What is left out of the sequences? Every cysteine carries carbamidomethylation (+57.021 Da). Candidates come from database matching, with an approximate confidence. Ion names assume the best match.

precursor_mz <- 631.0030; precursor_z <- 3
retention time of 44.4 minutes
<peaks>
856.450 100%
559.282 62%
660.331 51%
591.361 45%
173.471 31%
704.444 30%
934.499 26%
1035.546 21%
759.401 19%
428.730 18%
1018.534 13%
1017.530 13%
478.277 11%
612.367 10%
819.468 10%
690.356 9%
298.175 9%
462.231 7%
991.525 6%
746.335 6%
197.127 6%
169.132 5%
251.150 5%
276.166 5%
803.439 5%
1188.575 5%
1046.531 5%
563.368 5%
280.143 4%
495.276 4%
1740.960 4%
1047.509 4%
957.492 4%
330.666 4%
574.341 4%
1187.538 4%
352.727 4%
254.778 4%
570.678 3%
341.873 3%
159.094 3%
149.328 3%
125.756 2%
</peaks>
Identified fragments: 276.166 y2 +TR, 462.231 y4 +GE, 559.282 y5 +P, 280.143 y5++, 660.331 y6 +T, 330.666 y6++, 759.401 y7 +V, 856.450 y8 +P, 428.730 y8++, 957.492 y9 +T, 251.150 b2 +HL, 478.277 b4 +LN, 591.361 b5 +L, 704.444 b6 +I, 352.727 b6++, 819.468 b7 +D, 934.499 b8 +D, 1035.546 b9 +T, 1017.530 b9-H2O, 563.368 a5, 169.132 int PV-CO, 197.127 int PV, 298.175 int TPV, 1018.534 b9-H2O isotope
Call: HLLNLIDDTPVTPGETR (near certain)
Mods: none | Molecular formula: C82H135N23O28 | Monoisotopic mass: 1889.9847 Da | Share of listed intensity explained: 80% | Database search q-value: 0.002 | Protein's organism: Schizosaccharomyces japonicus

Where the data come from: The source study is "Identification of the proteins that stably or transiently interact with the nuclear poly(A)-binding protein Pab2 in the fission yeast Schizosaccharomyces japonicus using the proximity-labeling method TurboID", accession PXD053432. The origin of the sample is Schizosaccharomyces japonicus. The sample: material: vegetative cells; genotype: Pab2-TurboID fusion; treatment: bait: Pab2-TurboID proximity labeling; extract: streptavidin enrichment of biotinylated proteins. Digestion was done with trypsin. Acquisition details: instrument Orbitrap Fusion, fragmentation HCD.